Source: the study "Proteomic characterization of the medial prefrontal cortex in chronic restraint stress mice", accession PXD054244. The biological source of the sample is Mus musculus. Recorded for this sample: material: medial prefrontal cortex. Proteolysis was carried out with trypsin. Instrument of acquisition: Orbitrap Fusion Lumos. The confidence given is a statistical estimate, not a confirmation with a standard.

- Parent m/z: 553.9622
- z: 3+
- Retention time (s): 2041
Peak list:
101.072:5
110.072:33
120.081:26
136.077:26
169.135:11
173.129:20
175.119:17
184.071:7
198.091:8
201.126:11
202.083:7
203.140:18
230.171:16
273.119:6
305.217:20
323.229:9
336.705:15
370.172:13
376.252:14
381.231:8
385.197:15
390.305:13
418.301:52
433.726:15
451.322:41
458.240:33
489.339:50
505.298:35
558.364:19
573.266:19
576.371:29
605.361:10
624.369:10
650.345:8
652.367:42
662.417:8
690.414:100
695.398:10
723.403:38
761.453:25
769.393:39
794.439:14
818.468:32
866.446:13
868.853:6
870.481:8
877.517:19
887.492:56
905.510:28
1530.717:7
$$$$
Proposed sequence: (+304.21)-AEFAAPPVDAPDR
Reliability: 99%
Theoretical neutral mass: 1658.8589 Da; Precursor mass error: +3.5 ppm; Matched intensity: 34%; Backbone bonds with an ion: 9 of 12; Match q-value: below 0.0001; Taxon: Mus musculus
Labelled peaks: 652.367 is b3 | 769.393 is y7 | 723.403 is b4 | 505.298 is b2 | 458.240 is y4 | 120.081 is F immonium | 305.217 is whole tag | 573.266 is y5 | 175.119 is y1 | 433.726 is y8++ | 385.197 is y7++ | 376.252 is b1 | 794.439 is b5 | 866.446 is y8 | 370.172 is y3-NH3 | 624.369 is a3 | 273.119 is y2-NH3